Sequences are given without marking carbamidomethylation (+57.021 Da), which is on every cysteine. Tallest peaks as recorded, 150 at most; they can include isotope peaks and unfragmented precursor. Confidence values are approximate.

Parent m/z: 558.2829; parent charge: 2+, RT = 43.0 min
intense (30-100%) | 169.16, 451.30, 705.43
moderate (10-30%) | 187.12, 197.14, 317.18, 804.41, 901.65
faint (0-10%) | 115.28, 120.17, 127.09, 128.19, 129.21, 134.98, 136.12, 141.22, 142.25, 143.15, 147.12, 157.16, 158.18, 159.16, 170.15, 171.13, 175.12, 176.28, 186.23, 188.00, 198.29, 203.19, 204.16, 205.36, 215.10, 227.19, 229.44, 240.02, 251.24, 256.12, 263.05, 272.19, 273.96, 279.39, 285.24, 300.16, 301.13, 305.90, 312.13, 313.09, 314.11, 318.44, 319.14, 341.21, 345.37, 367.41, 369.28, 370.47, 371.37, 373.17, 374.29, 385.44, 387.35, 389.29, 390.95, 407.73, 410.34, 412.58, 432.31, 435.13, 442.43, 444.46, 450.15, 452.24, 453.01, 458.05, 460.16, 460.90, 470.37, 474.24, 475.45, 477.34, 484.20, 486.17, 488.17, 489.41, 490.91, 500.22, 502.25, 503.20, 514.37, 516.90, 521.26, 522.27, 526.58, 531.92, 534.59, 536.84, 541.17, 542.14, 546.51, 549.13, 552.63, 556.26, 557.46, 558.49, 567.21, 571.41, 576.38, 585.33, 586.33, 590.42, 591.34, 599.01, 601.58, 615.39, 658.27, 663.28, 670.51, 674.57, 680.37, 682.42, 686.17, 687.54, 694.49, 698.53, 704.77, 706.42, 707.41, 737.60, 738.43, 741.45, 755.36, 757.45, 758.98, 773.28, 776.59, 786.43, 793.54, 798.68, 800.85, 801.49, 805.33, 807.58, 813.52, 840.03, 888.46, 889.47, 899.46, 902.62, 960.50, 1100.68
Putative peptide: DVPVDSADLGK
Match confidence: 0.99
Molecular formula: C47H78N12O19; Calculated monoisotopic mass: 1114.5506 Da; Error: +0.6 ppm; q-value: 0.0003; Neutral mass: 1114.551 Da
Annotated peaks:
- y(1), 147.12
- y(2), 204.16
- y(3), 317.18
- y(5), 503.20
- y(6), 590.42
- y(7), 705.43
- y(8), 804.41
- y(9), 901.65
- y(9)^2, 451.30
- b(2), 215.10
- b(3), 312.13
- y(1)-H2O, 129.21
- b(2)-H2O, 197.14
- a(6), 585.33
- a(2) or y(2)-NH3, 187.12
- y(6) 13C, 591.34
- y(7) 13C, 706.42
- y(8) 13C, 805.33
- y(9) 13C, 902.62

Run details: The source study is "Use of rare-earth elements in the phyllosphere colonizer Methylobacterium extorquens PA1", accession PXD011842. The sample derives from Methylorubrum extorquens PA1. Sample details: strain: PA1; material: bacterial cells. enzyme=trypsin. Mass spectrometer: Orbitrap Fusion. Fragmentation method: HCD. Fragment m/z values are accurate only to about 0.5.